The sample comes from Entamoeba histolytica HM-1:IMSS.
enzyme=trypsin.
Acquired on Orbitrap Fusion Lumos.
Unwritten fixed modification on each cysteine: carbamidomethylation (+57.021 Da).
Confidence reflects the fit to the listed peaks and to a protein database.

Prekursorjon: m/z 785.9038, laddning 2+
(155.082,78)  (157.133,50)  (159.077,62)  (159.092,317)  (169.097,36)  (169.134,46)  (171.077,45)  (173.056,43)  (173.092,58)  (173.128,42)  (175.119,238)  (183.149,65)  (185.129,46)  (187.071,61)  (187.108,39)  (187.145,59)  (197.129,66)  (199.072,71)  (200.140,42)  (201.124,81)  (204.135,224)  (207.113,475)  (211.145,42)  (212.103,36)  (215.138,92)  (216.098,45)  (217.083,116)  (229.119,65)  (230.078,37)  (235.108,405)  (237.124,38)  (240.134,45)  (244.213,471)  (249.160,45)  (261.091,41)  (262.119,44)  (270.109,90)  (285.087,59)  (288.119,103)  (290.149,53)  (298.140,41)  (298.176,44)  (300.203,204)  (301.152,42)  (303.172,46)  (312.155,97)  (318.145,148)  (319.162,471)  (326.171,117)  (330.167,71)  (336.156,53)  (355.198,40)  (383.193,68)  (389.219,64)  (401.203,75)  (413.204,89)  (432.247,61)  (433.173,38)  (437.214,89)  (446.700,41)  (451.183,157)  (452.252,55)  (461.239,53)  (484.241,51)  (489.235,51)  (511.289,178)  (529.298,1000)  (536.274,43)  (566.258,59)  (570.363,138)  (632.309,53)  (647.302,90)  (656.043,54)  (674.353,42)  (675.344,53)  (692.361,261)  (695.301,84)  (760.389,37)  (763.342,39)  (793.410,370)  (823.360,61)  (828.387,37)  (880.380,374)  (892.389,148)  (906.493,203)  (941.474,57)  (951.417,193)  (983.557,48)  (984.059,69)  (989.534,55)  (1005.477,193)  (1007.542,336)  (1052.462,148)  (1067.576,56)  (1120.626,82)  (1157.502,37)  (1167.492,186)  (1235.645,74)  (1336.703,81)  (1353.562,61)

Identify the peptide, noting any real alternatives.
{"YATDLTLTYPIN(deam)GK": 0.99}

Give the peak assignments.
204.135 y2; 319.162 y3; 432.247 y4; 529.298 y5; 692.361 y6; 793.410 y7; 906.493 y8; 1007.542 y9; 1120.626 y10; 1235.645 y11; 1336.703 y12; 235.108 b2; 336.156 b3; 451.183 b4; 187.108 y2-NH3; 301.152 y3-H2O; 989.534 y9-H2O; 318.145 b3-H2O; 433.173 b4-H2O; 647.302 b6-H2O; 760.389 b7-H2O; 207.113 a2; 155.082 int AT-H2O; 173.056 int N(deam)G; 173.092 int AT; 183.149 int PI-CO; 187.145 int LT-CO; 197.129 int LT-H2O; 199.072 int TD-H2O; 201.124 int DL-CO; 211.145 int PI; 215.138 int LT; 217.083 int TD; 229.119 int DL; 270.109 int ATD-H2O; 288.119 int ATD; 312.155 int TDL-H2O; 326.171 int PIN(deam); 330.167 int TDL; 383.193 int PIN(deam)G; 401.203 int ATDL; 489.235 int YPIN(deam)

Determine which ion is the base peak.
m/z 529.298 = y5; the last 5 residues (PINGK), charge 1+.

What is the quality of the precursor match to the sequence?
Calc. m/z 785.9036, error +0.3 ppm.